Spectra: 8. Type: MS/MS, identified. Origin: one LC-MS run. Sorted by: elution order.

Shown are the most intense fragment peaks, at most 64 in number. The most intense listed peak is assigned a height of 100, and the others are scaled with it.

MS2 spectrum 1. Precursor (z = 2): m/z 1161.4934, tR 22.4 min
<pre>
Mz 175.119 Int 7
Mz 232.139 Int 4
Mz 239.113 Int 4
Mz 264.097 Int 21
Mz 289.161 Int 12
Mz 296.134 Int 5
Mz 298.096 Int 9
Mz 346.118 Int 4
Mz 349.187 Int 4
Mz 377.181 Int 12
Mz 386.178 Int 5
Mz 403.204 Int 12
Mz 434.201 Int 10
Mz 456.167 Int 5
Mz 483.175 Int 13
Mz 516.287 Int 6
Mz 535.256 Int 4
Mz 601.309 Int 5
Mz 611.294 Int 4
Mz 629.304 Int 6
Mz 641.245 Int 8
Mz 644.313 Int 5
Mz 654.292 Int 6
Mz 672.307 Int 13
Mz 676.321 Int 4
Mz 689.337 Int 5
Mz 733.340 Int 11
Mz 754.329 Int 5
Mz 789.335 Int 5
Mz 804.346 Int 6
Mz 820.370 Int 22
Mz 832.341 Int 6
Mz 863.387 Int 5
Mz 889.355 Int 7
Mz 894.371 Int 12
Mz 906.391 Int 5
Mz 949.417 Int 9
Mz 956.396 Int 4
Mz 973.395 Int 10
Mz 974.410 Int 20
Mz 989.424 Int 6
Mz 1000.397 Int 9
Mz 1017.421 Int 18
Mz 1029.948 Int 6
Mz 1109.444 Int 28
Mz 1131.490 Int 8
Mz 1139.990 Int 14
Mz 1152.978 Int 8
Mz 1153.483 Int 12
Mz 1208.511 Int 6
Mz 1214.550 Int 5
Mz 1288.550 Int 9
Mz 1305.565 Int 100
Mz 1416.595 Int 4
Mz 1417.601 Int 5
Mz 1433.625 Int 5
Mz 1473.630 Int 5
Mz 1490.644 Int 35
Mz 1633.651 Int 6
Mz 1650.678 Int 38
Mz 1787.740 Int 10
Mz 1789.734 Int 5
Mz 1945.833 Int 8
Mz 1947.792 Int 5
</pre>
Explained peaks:
ion	m/z
y1 +R	175.12
y2 +G	232.14
y3 +G	289.16
y4 +N	403.20
y5 +L	516.29
y6 +C[Carbamidomethyl]	676.32
y7 +G	733.34
y8 +S	820.37
y9 +E	949.42
y10 +C[Carbamidomethyl]	1109.44
y11 +V	1208.51
y12 +P	1305.57
y13 +Q	1433.63
y14 +G	1490.64
y15 +C[Carbamidomethyl]	1650.68
y16 +H	1787.74
y16++	894.37
y18++ +GT	973.40
y19++ +I	1029.95
b2 +[Carbamyl]-GY	264.10
b3 +I	377.18
b4 +G	434.20
b5 +T	535.26
b6 +H	672.31
b7 +C[Carbamidomethyl]	832.34
b8 +G	889.36
b9 +Q	1017.42
y4-NH3	386.18
y12-NH3	1288.55
y13-NH3	1416.60
y14-NH3	1473.63
y15-NH3	1633.65
b6-H2O	654.29
b9-NH3	1000.40
a3	349.19
a6	644.31
a7	804.35
a9	989.42
p-NH3++	1152.98
internal-TH	239.11
internal-GTH	296.13
internal-HC[Carbamidomethyl]	298.10
internal-C[Carbamidomethyl]GQ	346.12
internal-GTHC[Carbamidomethyl]	456.17
internal-HC[Carbamidomethyl]GQ	483.18
p-NH3++ isotope	1153.48
y13-NH3 isotope	1417.60
Putative peptide: [Carbamyl]-GYIGTHC[Carbamidomethyl]GQPVC[Carbamidomethyl]ESGC[Carbamidomethyl]LNGGR (very strong)
Residues whose order the peaks leave open: G1-Y2

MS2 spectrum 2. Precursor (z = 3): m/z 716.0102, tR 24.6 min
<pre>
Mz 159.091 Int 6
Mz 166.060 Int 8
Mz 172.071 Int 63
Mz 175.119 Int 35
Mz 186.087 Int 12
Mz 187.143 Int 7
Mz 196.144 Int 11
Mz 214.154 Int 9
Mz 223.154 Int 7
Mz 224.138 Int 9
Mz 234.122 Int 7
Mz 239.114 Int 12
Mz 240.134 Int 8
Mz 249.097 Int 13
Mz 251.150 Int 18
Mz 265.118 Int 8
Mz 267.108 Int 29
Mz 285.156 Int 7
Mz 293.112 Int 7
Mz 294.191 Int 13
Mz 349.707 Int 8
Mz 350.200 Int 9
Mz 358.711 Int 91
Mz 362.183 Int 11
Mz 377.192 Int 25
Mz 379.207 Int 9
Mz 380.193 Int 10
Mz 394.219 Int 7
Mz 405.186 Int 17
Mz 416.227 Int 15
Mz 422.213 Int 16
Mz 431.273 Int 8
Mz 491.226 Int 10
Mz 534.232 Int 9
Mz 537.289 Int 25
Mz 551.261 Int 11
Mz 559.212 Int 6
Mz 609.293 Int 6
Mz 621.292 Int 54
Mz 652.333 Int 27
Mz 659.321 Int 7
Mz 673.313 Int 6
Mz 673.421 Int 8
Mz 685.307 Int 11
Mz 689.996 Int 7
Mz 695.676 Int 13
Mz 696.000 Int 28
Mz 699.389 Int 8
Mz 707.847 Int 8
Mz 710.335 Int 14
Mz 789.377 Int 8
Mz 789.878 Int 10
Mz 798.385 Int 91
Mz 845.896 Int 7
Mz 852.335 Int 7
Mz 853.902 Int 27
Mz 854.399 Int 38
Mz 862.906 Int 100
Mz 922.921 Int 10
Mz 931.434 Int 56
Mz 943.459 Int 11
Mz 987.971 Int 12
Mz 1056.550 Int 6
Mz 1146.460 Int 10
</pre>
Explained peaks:
ion	m/z
y1 +R	175.12
y3 +KQ	431.27
y4++ +R	294.19
y5++ +E	358.71
y6++ +D	416.23
y8++ +LE	537.29
y10++ +TE	652.33
y12++ +YE	798.39
y13++ +E	862.91
y14++ +H	931.43
y14+++	621.29
y15++ +L	987.97
b1 +[Carbamyl]-Q	172.07
b2 +L	285.16
b3 +H	422.21
b4 +E	551.26
y5-NH3	699.39
y5-H2O++	349.71
y5-NH3++	350.20
y7-NH3	943.46
y8-NH3	1056.55
y11-H2O++	707.85
y12-H2O++	789.38
y12-NH3++	789.88
y13-H2O++	853.90
y13-NH3++	854.40
y14-NH3++	922.92
b3-NH3	405.19
b4-NH3	534.23
a3	394.22
p-NH3+++	710.34
internal-LH-CO	223.15
internal-HE-CO	239.11
internal-HE-H2O	249.10
internal-LH	251.15
internal-EY-CO	265.12
internal-HE	267.11
internal-EY	293.11
internal-LHE-H2O	362.18
internal-LHE	380.19
internal-HEYE	559.21
Putative peptide: [Carbamyl]-QLHEYETELEDERKQR (very strong)
Residues whose order the peaks leave open: Y5-E6, T7-E8, L9-E10, K14-Q15

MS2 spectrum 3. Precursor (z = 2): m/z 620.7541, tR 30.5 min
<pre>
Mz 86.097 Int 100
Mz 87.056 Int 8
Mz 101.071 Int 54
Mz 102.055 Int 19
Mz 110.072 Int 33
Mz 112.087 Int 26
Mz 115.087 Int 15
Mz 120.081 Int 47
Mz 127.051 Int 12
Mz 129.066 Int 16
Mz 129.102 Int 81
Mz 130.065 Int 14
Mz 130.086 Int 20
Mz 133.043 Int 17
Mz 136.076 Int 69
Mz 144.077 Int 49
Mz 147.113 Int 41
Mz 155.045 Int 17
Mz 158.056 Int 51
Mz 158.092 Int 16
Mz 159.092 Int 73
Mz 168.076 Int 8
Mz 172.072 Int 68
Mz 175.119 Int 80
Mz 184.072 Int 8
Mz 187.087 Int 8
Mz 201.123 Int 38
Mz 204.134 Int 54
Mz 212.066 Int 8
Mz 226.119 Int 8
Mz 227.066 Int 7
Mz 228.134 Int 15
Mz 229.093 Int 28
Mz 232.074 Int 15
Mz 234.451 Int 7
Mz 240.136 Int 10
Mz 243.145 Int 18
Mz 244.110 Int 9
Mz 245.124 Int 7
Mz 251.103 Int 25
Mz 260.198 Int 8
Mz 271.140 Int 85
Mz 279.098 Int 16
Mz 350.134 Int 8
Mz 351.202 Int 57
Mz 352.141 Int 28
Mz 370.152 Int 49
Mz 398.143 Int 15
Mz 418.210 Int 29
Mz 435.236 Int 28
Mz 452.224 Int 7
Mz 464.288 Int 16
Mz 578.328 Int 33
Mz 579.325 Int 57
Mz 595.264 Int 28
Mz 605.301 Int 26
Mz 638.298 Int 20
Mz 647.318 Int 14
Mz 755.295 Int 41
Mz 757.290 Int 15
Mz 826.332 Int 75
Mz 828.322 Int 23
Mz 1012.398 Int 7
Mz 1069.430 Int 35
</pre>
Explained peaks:
ion	m/z
y1 +R	175.12
y3 +PY	435.24
y4 +C[Carbamidomethyl]	595.26
y5 +C[Carbamidomethyl]	755.30
y6 +A	826.33
y8 +GW	1069.43
b1 +[Carbamyl]-Q	172.07
b2 +G	229.09
y1-NH3	158.09
y3-NH3	418.21
b2-NH3	212.07
b3-NH3	398.14
a1	144.08
imm(Q)	101.07
imm(R-NH3)	112.09
imm(C(cam))	133.04
imm(Y)	136.08
imm(W)	159.09
Putative peptide: [Carbamyl]-QGWAC[Carbamidomethyl]C[Carbamidomethyl]PYR (very strong)
Residues whose order the peaks leave open: P7-Y8

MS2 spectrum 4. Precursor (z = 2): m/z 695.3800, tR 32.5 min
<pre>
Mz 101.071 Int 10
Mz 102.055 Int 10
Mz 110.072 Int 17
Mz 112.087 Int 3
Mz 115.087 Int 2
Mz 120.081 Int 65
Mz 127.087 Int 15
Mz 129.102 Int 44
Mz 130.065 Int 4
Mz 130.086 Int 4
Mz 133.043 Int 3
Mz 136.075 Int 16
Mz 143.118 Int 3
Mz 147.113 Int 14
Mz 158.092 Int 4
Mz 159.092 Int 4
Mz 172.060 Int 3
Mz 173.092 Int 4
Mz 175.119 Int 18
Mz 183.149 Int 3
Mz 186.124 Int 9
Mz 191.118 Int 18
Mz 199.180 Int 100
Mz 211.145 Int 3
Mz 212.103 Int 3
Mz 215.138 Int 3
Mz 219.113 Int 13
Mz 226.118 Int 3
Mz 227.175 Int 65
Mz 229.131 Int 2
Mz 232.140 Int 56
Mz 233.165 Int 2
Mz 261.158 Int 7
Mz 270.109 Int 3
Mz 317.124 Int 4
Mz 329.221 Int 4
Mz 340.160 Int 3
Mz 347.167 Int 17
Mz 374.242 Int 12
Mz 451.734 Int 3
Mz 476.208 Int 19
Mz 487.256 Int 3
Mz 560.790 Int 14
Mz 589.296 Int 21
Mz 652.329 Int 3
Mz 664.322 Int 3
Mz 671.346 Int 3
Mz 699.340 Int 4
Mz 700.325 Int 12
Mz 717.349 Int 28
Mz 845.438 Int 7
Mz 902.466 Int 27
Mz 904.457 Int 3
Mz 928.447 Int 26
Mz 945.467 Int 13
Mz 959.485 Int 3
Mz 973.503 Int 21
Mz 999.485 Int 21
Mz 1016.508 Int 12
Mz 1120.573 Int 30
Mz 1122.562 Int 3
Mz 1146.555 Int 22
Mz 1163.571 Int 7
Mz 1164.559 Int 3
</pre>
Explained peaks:
ion	m/z
y1 +R	175.12
y2 +G	232.14
y3 +D	347.17
y4 +E	476.21
y5 +L	589.30
y6 +Q	717.35
y7 +K	845.44
y8 +G	902.47
y8++	451.73
y9 +A	973.50
y9++	487.26
y10 +F	1120.57
y10++	560.79
y1-NH3	158.09
y6-H2O	699.34
y6-NH3	700.33
a1	129.10
internal-GK	186.12
internal-FA-CO	191.12
internal-FA	219.11
internal-IF-CO	233.17
internal-IF	261.16
imm(Q)	101.07
imm(E)	102.06
imm(R-NH3)	112.09
imm(F)	120.08
Putative peptide: [Carbamyl]-LIFAGKQLEDGR (very strong)
Residues whose order the peaks leave open: L1-I2

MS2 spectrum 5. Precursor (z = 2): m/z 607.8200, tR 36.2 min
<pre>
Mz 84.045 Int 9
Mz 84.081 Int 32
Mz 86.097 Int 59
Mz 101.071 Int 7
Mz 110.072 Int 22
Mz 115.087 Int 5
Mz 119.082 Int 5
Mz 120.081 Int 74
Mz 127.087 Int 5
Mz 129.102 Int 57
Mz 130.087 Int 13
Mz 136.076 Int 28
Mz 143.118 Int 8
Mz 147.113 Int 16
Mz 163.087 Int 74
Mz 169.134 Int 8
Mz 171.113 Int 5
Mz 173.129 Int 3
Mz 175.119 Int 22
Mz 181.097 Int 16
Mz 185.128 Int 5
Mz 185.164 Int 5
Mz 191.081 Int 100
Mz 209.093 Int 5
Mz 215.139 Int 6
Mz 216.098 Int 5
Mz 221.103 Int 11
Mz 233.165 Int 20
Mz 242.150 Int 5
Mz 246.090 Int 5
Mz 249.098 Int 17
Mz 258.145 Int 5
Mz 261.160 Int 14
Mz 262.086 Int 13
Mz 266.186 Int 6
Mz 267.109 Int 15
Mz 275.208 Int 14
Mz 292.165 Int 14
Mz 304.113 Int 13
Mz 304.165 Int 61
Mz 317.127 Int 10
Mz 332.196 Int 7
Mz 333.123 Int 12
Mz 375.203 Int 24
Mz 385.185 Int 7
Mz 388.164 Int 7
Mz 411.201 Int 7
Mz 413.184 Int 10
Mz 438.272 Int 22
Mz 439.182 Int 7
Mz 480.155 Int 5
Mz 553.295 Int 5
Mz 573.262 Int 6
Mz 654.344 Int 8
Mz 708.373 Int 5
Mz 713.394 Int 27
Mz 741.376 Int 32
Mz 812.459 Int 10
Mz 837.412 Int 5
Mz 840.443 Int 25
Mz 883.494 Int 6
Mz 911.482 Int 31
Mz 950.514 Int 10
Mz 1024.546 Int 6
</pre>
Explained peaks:
ion	m/z
y1 +K	147.11
y2 +K	275.21
y3 +Y	438.27
y4 +D	553.30
y5 +T	654.34
y6 +S	741.38
y7 +V	840.44
y8 +A	911.48
b1 +[Carbamyl]-F	191.08
b2 +L	304.17
b3 +A	375.20
y1-H2O	129.10
y1-NH3	130.09
a1	163.09
internal-AV-CO	143.12
internal-AV	171.11
internal-LA	185.13
internal-AVS	258.15
internal-YK	292.17
internal-STD	304.11
imm(K-NH3)	84.08
imm(L/I)	86.10
imm(F)	120.08
imm(Y)	136.08
Putative peptide: [Carbamyl]-FLAVSTDYKK (strong)
Residues whose order the peaks leave open: none

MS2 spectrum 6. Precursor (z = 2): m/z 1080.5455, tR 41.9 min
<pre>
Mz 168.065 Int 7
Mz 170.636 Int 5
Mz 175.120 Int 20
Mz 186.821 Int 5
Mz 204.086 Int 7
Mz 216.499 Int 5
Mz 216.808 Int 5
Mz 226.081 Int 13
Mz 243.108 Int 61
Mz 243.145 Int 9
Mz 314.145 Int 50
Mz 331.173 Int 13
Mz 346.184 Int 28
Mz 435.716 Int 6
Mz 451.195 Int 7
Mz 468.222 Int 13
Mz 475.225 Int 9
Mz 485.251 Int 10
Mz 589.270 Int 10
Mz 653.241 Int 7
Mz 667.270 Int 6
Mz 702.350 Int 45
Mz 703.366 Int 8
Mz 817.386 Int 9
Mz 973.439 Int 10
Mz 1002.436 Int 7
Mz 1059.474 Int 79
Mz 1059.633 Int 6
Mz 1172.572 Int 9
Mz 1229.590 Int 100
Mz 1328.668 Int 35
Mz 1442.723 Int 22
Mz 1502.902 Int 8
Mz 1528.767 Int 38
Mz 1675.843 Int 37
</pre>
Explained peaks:
ion	m/z
y1 +R	175.12
y3 +GN	346.18
y4 +E	475.23
y5 +N	589.27
y6 +L	702.35
y7 +D	817.39
y10 +GGQ	1059.47
y11 +I	1172.57
y12 +G	1229.59
y13 +V	1328.67
y15 +SL	1528.77
y16 +F	1675.84
b2 +NQ	243.11
b3 +A	314.15
b4 +K[Carbamyl]	485.25
b2-NH3	226.08
b4-NH3	468.22
internal-AK[Carbamyl]	243.15
Putative peptide: NQAK[Carbamyl]FSLVGIGGQDLNEGNR (strong) / [Carbamyl]-NQAKFSLVGIGGQDLNEGNR (very weak)
Residues whose order the peaks leave open: N1-Q2, S6-L7, G11-Q13, G18-N19

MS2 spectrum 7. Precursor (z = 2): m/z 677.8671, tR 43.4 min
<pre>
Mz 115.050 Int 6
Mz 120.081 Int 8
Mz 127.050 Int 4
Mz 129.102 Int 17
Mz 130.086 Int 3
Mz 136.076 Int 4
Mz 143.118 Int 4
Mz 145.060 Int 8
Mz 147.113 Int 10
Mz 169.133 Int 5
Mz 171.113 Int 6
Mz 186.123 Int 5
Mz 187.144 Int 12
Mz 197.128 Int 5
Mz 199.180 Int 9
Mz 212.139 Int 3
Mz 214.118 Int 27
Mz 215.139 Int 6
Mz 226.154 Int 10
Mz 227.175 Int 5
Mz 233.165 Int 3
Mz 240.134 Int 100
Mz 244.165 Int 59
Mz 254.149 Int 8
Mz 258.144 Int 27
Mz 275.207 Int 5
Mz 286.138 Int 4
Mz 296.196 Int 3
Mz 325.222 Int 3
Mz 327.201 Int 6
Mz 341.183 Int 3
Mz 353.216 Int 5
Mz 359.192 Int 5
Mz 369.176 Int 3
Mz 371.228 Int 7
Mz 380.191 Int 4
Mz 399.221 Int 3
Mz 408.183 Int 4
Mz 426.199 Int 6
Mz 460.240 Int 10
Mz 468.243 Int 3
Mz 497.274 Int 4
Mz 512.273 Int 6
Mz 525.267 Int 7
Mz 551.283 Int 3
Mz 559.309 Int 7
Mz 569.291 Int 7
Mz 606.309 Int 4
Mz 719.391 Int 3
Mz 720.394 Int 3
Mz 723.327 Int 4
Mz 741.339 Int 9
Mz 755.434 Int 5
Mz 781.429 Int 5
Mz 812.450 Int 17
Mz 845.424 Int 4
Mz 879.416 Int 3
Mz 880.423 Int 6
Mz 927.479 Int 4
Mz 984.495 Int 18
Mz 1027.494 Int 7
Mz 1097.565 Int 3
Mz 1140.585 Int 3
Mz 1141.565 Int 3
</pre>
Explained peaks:
ion	m/z
y1 +K	147.11
y2 +P	244.17
y3 +D	359.19
y4 +T	460.24
y5 +V	559.31
y7 +PV	755.43
y8 +G	812.45
y9 +D	927.48
y10 +G	984.50
b1 +[Carbamyl]-T	145.06
b2 +L	258.14
b3 +L	371.23
y1-H2O	129.10
y1-NH3	130.09
y2-H2O	226.15
y3-H2O	341.18
b2-H2O	240.13
b3-H2O	353.22
b5-H2O	525.27
internal-LG-CO	143.12
internal-PV-CO	169.13
internal-LG	171.11
internal-PV	197.13
internal-LL-CO	199.18
internal-LL	227.18
internal-GPV	254.15
internal-LGD	286.14
internal-PVV	296.20
internal-DGPV	369.18
internal-LLGD	399.22
internal-PVVTD	512.27
Putative peptide: [Carbamyl]-TLLGDGPVVTDPK (very strong)
Residues whose order the peaks leave open: P7-V8

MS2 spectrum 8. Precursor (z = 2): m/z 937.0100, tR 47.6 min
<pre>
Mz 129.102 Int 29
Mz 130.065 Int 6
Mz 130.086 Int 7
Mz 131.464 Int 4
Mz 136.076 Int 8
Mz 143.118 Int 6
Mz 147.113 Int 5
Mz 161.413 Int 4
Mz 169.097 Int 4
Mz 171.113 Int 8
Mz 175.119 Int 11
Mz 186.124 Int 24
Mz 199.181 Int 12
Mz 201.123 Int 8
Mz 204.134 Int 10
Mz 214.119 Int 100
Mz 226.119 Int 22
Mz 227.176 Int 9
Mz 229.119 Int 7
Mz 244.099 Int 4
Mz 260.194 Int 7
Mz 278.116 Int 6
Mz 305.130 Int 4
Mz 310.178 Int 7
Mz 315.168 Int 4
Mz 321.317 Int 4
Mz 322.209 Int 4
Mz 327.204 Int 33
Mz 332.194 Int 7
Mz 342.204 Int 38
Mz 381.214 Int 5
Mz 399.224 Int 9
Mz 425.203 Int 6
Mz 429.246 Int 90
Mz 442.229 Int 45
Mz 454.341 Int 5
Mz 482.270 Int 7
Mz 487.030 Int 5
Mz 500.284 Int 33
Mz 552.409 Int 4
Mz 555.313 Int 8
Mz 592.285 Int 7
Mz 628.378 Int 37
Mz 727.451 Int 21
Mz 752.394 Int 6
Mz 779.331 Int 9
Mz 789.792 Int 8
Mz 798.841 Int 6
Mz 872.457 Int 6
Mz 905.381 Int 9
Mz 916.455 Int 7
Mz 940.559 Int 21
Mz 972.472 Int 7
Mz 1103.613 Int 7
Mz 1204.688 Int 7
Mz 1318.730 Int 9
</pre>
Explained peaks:
ion	m/z
y1 +K	147.11
y2 +G	204.13
y3 +Q	332.19
y4 +P	429.25
y5 +A	500.28
y6 +K	628.38
y7 +V	727.45
y9 +NV	940.56
y10 +Y	1103.61
b2 +[Carbamyl]-GI	214.12
b3 +L	327.20
b4 +D	442.23
b5 +L	555.31
y1-H2O	129.10
y1-NH3	130.09
y3-NH3	315.17
b7-H2O	752.39
a2	186.12
internal-AP	169.10
internal-IL-CO	199.18
internal-LD-CO	201.12
internal-PQ	226.12
internal-IL	227.18
internal-LD	229.12
internal-YN	278.12
internal-ILD	342.20
imm(Y)	136.08
Putative peptide: [Carbamyl]-GILDLNTYNVVKAPQGK (very strong)
Residues whose order the peaks leave open: G1-I2, N6-T7, N9-V10

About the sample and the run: Organism(s): Homo sapiens. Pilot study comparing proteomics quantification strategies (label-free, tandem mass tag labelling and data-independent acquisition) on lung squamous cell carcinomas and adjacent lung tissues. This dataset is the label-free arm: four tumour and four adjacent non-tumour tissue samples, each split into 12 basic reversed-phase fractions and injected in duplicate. The proteins underwent trypsin digestion. Fragment ions were generated by HCD.